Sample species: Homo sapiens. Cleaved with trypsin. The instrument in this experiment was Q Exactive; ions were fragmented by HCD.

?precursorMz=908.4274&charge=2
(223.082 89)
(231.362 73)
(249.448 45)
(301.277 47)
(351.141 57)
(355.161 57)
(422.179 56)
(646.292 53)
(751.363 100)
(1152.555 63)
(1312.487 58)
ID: (+27.99)-HGAGAEISTVNPEQYSK (confidence 35%)
Fragment matches:
mz,ion
751.363,y6
1152.555,y10
223.082,b2
351.141,b4
422.179,b5
355.161,int. PEQ